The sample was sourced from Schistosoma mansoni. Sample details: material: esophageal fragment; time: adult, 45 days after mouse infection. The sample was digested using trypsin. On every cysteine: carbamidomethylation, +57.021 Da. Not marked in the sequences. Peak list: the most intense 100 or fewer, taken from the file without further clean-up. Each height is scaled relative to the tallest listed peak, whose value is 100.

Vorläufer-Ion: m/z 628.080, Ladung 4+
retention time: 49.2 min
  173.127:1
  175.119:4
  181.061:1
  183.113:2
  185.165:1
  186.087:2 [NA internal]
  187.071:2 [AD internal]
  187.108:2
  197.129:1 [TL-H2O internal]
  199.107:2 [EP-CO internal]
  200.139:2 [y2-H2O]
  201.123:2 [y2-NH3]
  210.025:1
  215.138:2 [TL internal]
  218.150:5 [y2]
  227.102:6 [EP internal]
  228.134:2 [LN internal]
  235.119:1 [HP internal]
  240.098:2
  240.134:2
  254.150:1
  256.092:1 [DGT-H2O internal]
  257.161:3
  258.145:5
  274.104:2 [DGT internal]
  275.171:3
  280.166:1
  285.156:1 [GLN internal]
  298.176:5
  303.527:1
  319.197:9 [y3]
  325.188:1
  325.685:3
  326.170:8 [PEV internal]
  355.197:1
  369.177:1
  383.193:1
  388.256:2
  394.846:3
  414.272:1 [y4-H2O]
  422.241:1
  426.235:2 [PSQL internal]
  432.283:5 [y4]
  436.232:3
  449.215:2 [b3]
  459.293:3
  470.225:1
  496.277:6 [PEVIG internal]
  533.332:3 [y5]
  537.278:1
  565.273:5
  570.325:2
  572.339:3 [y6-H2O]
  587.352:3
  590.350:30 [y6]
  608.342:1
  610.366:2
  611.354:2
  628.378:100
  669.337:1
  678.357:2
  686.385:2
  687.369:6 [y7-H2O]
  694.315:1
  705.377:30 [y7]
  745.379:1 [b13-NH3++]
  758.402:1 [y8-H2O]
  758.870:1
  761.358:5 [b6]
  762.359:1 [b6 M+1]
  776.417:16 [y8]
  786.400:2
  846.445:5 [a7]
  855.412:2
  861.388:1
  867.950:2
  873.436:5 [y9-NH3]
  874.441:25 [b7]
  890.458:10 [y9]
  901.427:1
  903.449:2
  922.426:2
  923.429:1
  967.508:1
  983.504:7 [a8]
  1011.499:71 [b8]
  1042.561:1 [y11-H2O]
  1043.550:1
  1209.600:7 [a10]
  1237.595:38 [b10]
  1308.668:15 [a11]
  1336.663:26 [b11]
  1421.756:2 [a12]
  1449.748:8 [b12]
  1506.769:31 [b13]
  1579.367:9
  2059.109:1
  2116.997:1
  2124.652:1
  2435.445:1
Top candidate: RYEPSQLHPEVIGLNADGTLTAK
Assignment confidence: 0.99
Backbone bonds with an ion: 16 of 22 | Precursor neutral mass: 2508.291 Da